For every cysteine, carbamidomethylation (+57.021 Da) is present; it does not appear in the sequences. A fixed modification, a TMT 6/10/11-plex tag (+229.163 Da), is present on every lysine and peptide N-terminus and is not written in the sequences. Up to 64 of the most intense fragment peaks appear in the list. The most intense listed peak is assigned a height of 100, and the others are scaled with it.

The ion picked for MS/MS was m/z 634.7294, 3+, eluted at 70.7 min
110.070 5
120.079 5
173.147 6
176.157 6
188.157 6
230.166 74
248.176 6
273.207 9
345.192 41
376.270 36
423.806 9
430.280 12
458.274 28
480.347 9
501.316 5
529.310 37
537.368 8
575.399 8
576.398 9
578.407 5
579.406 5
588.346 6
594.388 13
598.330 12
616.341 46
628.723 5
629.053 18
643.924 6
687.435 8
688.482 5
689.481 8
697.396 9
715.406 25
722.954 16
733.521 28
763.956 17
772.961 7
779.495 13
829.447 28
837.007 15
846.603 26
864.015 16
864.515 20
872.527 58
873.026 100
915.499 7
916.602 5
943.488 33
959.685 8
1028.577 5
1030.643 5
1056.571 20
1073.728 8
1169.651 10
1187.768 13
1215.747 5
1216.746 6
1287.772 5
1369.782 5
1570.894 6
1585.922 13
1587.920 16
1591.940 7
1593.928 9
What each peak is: 376.270 is y1, 733.521 is y2, 846.603 is y3, 423.806 is y3++, 959.685 is y4, 480.347 is y4++, 1073.728 is y5, 537.368 is y5++, 1187.768 is y6, 594.388 is y6++, 643.924 is y7++, 687.435 is y8++, 722.954 is y9++, 779.495 is y10++, 345.192 is b1, 458.274 is b2, 529.310 is b3, 616.341 is b4, 715.406 is b5, 829.447 is b6, 943.488 is b7, 1056.571 is b8, 1169.651 is b9, 763.956 is b10++, 598.330 is b4-H2O, 697.396 is b5-H2O, 430.280 is a2, 501.316 is a3, 588.346 is a4, 915.499 is a7, 1028.577 is a8, 628.723 is precursor-H2O+++, 629.053 is precursor-NH3+++, 230.166 is intact tag
Putative peptide: DLASVNNLLKK - 0.99
Chemical formula: C77[13C]12H155N18[15N]3O23; Calculated monoisotopic mass: 1901.1918 Da; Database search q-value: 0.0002; Source protein: Spectrin alpha chain, non-erythrocytic 1 (Sptan1, P16546); Protein positions: 1689-1699; Taxon: Mus musculus; Measured neutral mass: 1901.166 Da; Order not shown by the fragments: none

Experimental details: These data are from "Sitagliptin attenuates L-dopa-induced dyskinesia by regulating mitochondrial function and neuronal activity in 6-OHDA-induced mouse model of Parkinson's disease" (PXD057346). Organism of origin: Mus musculus. Sample conditions: run type: fraction series; material: striatum; mixed conditions: vehicle + L-dopa and sitagliptin + L-dopa; fraction: fraction 03. The peptides result from digestion with trypsin. The measurements used Orbitrap Exploris 240 as the mass spectrometer and HCD for fragmentation.